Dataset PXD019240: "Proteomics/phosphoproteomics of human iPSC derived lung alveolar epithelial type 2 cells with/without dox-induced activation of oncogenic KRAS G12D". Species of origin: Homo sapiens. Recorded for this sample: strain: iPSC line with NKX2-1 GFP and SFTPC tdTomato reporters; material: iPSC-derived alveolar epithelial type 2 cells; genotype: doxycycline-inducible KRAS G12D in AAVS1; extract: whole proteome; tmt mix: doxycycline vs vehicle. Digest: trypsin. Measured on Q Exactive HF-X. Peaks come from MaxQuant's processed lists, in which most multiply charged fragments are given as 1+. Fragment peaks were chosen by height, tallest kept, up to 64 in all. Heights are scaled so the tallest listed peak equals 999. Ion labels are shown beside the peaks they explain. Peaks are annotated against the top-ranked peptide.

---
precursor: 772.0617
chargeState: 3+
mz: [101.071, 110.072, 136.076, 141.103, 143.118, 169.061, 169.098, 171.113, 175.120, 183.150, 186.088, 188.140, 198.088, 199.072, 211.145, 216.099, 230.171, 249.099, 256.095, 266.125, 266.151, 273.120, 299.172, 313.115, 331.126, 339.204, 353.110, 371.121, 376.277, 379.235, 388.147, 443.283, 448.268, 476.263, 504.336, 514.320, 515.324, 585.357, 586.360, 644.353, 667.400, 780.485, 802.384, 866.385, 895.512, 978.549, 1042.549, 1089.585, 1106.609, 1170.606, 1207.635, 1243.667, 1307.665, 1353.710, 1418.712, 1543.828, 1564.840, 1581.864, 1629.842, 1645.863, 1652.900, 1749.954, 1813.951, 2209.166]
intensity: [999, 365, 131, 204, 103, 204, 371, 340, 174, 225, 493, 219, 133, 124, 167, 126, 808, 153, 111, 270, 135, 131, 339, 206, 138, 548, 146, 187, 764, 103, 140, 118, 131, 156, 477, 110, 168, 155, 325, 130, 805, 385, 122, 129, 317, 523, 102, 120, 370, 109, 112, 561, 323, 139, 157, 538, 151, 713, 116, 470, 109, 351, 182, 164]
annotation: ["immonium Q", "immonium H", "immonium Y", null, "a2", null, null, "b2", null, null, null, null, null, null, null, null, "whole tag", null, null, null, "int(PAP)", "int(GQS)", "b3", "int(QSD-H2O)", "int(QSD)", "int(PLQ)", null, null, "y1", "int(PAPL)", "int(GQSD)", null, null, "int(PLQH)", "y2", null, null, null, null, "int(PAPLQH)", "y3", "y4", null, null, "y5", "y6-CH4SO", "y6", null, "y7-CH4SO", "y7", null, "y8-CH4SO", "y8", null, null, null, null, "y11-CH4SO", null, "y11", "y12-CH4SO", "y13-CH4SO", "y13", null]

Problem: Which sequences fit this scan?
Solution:
#1 LGQSDPAPLQHQM[Oxidation]DIYQK[TMT6plex] (very strong)

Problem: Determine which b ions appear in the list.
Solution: b2 and b3.